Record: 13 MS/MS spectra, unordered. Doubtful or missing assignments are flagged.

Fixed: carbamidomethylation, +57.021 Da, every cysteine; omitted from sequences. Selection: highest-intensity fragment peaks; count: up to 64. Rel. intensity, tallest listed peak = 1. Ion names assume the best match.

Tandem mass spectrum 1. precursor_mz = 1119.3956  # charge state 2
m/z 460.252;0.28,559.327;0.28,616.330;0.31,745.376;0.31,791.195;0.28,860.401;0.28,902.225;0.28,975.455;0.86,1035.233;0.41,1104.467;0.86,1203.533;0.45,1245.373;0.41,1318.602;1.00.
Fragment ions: {"y4": 460.252, "y5": 559.327, "y6": 616.330, "y7": 745.376, "y8": 860.401, "y9": 975.455, "y10": 1104.467, "y11": 1203.533, "b8": 1035.233}
Assignment: DDDSY[+79.9663]DEDVEDDEGVGEVR (probable); DDDS[+79.9663]YDEDVEDDEGVGEVR (unlikely)
The site of the modification is ambiguous.
Organism: Escherichia coli

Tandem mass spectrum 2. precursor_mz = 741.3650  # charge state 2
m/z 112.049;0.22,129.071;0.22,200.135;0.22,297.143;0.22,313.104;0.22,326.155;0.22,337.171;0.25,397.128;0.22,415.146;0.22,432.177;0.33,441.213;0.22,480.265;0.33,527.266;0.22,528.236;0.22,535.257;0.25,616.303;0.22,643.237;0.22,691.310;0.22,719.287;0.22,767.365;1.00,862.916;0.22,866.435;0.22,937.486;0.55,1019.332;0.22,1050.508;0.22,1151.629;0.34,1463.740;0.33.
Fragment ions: {"y4": 480.265, "y7": 767.365, "y8": 866.435, "y9": 937.486, "y11": 1151.629, "b4": 432.177, "b6": 616.303, "b4-NH3": 415.146, "b5-NH3": 528.236}
Assignment: TNDTLAVTGEAFSR (probable)
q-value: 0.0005
Organism: Escherichia coli

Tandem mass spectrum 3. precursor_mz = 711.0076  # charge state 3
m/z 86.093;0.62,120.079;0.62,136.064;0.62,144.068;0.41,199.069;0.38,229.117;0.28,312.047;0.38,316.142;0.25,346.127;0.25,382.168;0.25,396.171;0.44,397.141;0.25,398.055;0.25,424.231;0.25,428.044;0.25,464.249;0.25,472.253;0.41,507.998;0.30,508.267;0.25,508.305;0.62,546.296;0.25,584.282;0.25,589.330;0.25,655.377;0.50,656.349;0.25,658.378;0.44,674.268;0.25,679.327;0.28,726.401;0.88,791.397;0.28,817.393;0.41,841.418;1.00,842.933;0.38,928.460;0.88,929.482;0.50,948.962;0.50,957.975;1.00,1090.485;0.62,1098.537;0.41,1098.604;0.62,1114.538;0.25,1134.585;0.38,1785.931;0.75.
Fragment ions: {"y6": 726.401, "y7": 841.418, "y8": 928.460, "y10": 1098.537, "y15^2": 842.933, "y17^2": 957.975, "b3": 346.127, "b10": 1090.485, "y17-H2O^2": 948.962, "b2-H2O": 199.069, "internal DSRL": 472.253, "immonium F": 120.079}
Assignment: DTETDSRLDGLSDAFSVFR (probable)
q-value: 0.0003
Organism: Escherichia coli

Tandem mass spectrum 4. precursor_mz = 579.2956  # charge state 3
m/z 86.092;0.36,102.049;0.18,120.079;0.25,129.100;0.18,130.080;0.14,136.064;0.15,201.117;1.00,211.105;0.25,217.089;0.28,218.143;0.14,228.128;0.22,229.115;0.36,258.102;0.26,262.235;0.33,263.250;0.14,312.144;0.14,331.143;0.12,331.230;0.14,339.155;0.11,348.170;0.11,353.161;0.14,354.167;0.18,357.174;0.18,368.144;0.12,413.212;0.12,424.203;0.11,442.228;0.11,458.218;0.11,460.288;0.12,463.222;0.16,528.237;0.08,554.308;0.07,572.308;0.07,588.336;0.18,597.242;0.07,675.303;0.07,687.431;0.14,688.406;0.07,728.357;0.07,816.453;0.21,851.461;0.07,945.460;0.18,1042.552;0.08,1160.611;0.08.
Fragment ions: {"y3": 331.230, "y5": 588.336, "y7": 816.453, "b2": 229.115, "b4": 463.222, "b2-H2O": 211.105, "internal QELA": 442.228, "immonium F": 120.079}
Assignment: DIFSLTNEEVQELAK (probable)
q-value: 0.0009
Organism: Escherichia coli

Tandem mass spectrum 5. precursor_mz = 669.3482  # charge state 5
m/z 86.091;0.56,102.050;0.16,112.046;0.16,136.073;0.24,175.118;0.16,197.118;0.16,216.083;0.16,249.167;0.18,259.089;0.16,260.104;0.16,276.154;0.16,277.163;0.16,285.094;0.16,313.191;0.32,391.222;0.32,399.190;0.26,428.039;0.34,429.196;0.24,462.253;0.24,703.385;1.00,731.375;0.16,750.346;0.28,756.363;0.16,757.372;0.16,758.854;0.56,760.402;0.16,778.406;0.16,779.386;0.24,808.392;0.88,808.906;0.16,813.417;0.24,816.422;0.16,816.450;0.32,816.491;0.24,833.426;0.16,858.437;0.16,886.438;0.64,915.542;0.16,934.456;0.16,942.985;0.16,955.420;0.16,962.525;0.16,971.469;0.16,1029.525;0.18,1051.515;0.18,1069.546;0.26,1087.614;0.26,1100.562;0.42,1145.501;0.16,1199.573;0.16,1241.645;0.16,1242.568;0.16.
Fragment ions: {"y11": 1029.525, "y12": 1100.562, "y15^2": 758.854, "y16^2": 808.392, "y18^2": 886.438, "y19^2": 942.985, "b3": 313.191, "b6": 703.385, "b8": 915.542, "y8-H2O": 760.402, "y15-NH3^2": 750.346}
Assignment: IAQVQYLVDGLEEIGVVCQQAGGHAAFVDAGK (probable)
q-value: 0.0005
Organism: Escherichia coli

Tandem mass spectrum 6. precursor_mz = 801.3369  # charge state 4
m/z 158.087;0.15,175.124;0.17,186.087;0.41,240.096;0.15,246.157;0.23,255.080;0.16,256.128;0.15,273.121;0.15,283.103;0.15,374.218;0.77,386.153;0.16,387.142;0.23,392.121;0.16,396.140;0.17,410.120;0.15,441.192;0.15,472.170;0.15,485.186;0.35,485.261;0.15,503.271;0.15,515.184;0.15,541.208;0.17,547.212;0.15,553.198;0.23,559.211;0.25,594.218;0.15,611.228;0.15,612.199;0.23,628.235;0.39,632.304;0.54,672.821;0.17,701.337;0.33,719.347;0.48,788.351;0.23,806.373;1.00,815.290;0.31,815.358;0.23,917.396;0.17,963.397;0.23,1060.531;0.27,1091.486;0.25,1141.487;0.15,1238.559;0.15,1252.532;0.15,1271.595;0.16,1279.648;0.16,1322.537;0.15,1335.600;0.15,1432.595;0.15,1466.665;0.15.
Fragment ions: {"y1": 175.124, "y2": 246.157, "y3": 374.218, "y5": 632.304, "y6": 719.347, "y7": 806.373, "y19^2": 963.397, "y27^2": 1322.537, "b2": 186.087, "b3": 273.121, "b6": 559.211, "y6-H2O": 701.337, "y7-H2O": 788.351, "y14-H2O": 1432.595, "b6-H2O": 541.208, "b7-H2O": 628.235, "b9-NH3": 815.290}
Assignment: NASNDGSEGM[+15.9949]LGAGTGMDANGGNGNMSSEEQAR (possible); NASNDGSEGMLGAGTGMDANGGNGNM[+15.9949]SSEEQAR (unlikely); NASNDGSEGMLGAGTGM[+15.9949]DANGGNGNMSSEEQAR (unlikely)
The site of the modification is ambiguous.
Organism: Escherichia coli

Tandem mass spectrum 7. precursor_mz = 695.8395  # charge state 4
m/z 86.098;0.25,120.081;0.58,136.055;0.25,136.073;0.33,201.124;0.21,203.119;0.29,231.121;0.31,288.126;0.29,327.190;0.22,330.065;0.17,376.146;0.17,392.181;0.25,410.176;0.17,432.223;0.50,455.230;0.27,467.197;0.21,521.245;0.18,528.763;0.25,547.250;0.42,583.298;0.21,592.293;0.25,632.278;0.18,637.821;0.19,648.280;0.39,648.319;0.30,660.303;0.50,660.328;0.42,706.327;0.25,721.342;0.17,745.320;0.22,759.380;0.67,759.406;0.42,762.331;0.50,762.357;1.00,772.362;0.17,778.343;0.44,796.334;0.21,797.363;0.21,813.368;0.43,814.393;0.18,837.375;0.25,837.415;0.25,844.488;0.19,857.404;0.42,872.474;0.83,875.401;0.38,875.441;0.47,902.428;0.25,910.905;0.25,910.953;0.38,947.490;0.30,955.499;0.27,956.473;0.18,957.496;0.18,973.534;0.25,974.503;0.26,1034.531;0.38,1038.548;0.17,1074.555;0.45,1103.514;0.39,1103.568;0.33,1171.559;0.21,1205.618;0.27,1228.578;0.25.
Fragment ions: {"y4": 432.223, "y5": 547.250, "y7": 762.331, "y9": 974.503, "y10": 1103.514, "b6": 660.303, "b7": 759.380, "b8": 872.474, "b10": 1074.555, "b11": 1205.618, "y7-NH3": 745.320, "y8-H2O": 857.404, "b9-H2O": 955.499, "b9-NH3": 956.473, "b12-H2O^2": 637.821, "immonium L/I": 86.098}
Assignment: AYRPGDVLTTMSGQTVEVLNTDAEGR (probable)
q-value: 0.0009
Organism: Escherichia coli

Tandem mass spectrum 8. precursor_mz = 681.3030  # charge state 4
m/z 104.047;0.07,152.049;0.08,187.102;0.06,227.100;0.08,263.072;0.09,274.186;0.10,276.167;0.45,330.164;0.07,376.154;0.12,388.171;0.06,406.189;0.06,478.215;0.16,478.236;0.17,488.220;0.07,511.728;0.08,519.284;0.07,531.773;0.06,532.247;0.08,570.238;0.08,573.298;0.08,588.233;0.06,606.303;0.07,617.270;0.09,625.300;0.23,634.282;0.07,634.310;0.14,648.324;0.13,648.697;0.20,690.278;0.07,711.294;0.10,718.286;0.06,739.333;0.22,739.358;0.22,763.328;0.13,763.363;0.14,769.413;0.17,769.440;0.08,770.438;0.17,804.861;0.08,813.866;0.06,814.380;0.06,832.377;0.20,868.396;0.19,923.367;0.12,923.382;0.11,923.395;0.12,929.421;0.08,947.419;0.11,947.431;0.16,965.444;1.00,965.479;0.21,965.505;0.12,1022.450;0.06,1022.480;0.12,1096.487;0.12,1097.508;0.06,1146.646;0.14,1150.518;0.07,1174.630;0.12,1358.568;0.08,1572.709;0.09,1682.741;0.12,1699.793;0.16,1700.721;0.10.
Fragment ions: {"y2": 276.167, "y4": 478.236, "y5": 625.300, "y6": 739.333, "y7": 868.396, "y8": 965.444, "y9": 1096.487, "y11": 1358.568, "y14": 1700.721, "b6": 634.282, "b7": 763.328, "b8": 923.367, "b9": 1022.450, "b9^2": 511.728, "b10": 1150.518, "b14^2": 813.866, "y8-H2O": 947.419, "y14-H2O": 1682.741, "b6-NH3": 617.270, "b14-H2O^2": 804.861, "a6": 606.303, "internal LDM[+15.9949]": 376.154, "internal PENF": 488.220, "internal PENFSD": 690.278}
Assignment: DPHGNIECVQTLDM[+15.9949]MPENFSDTR (likely); DPHGNIECVQTLDMM[+15.9949]PENFSDTR (unlikely)
The site of the modification is ambiguous.
Organism: Escherichia coli

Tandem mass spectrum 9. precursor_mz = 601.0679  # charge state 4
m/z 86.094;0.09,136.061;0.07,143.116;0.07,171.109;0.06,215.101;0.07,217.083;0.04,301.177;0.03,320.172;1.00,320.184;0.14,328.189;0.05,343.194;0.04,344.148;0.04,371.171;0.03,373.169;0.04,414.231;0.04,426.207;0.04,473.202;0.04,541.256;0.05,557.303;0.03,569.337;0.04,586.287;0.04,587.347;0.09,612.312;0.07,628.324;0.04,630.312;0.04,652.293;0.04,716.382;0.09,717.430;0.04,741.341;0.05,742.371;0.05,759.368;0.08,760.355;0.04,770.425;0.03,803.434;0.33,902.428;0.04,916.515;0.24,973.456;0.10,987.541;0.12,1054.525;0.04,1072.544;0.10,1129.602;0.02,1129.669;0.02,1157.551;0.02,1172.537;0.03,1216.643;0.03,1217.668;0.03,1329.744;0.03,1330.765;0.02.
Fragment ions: {"y5": 587.347, "y6": 716.382, "y7": 803.434, "y8": 916.515, "y9": 987.541, "y11": 1129.602, "y12": 1216.643, "y13": 1329.744, "y21^2": 1072.544, "b2": 171.109, "b7": 630.312, "b10": 973.456, "b6-H2O": 541.256, "b8-H2O": 741.341, "b11-H2O": 1054.525, "a2": 143.116, "internal ISAA": 343.194, "internal EATA": 373.169, "immonium L/I": 86.094}
Assignment: AVSEATAEVDVISAAALSEQQLAK (probable)
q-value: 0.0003
Organism: Escherichia coli

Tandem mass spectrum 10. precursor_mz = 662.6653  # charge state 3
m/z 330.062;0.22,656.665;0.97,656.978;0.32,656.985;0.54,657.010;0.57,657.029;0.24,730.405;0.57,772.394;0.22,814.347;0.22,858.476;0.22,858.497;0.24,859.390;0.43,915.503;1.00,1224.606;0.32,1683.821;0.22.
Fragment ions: {"y7": 858.476, "y8": 915.503, "y11": 1224.606, "y14^2": 772.394, "b8-H2O": 859.390, "parent-H2O^3": 656.665, "parent-NH3^3": 656.985}
Assignment: QKGETFADGHGQLLNTNR (possible)

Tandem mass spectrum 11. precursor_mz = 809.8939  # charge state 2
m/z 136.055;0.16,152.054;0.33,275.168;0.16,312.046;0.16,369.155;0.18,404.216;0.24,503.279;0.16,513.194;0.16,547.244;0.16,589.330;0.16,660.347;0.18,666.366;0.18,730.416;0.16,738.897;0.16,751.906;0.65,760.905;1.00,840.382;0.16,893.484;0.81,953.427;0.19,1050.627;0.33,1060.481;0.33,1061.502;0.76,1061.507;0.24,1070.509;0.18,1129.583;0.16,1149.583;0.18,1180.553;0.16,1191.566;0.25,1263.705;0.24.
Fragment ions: {"y3": 275.168, "y4": 404.216, "y5": 503.279, "y7": 730.416, "y8": 893.484, "y12": 1263.705, "parent-H3PO4^2": 760.905}
Assignment: T[+79.9663]SSTGLVYQVVEAGK (unlikely); TS[+79.9663]STGLVYQVVEAGK (unlikely); TSS[+79.9663]TGLVYQVVEAGK (unlikely)
The site of the modification is ambiguous.
Organism: Escherichia coli

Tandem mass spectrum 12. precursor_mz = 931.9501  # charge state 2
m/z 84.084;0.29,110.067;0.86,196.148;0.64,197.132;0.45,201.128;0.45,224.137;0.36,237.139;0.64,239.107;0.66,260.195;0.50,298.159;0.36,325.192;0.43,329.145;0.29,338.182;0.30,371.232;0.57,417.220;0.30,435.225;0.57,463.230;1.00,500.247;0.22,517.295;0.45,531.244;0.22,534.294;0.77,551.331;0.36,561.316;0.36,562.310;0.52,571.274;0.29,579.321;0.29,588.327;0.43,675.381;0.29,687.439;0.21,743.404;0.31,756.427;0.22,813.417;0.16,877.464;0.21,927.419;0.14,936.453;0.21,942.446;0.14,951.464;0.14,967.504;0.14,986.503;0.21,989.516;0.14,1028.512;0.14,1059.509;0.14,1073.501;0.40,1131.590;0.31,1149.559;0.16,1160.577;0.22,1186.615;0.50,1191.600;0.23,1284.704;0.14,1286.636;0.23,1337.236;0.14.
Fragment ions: {"y2": 260.195, "y4": 517.295, "y5": 588.327, "b5": 579.321, "y3-NH3": 371.232, "y7-H3PO4": 756.427, "y10-H3PO4": 1073.501, "y11-H3PO4": 1186.615, "b2-H2O": 224.137, "b3-H2O": 325.192, "b4-NH3": 463.230, "b5-H2O": 561.316, "b6-NH3": 675.381, "a5": 551.331, "internal AEQ": 329.145, "internal THV": 338.182}
Assignment: QLTHVLSDDS[+79.9663]VAEQLK (likely); QLTHVLS[+79.9663]DDSVAEQLK (unlikely)
The site of the modification is ambiguous.
Organism: Escherichia coli

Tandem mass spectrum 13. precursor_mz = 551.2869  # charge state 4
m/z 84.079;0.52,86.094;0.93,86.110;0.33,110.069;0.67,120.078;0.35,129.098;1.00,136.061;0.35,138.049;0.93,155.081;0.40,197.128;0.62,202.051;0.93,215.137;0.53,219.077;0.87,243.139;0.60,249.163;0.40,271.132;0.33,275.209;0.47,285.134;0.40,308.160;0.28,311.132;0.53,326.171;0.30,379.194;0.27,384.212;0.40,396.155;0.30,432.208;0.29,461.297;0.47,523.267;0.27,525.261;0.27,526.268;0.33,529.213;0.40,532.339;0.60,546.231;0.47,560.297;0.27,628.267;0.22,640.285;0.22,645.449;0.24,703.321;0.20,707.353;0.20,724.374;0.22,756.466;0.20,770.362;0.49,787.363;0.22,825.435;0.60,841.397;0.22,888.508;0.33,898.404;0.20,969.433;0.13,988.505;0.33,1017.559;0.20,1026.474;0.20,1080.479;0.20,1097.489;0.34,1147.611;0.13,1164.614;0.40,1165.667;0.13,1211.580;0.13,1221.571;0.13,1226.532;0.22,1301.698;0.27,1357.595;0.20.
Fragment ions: {"y2": 275.209, "y4": 461.297, "y5": 532.339, "y8": 888.508, "y9": 1017.559, "y10": 1164.614, "y11": 1301.698, "b2": 219.077, "y7-NH3": 756.466, "y10-NH3": 1147.611, "b2-CH4SO": 155.081, "b6-CH4SO": 525.261, "b15-H2O^2": 770.362, "immonium K-NH3": 84.079, "immonium L/I": 86.094, "immonium H": 110.069, "immonium F": 120.078}
Assignment: AM[+15.9949]IEAGAAAVHFEDQLASVKK (probable)
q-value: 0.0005
Organism: Escherichia coli

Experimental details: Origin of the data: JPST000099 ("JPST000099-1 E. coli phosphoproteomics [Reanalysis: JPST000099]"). Biological source: Escherichia coli. The enzyme used for digestion was trypsin. Data were collected on TripleTOF 5600.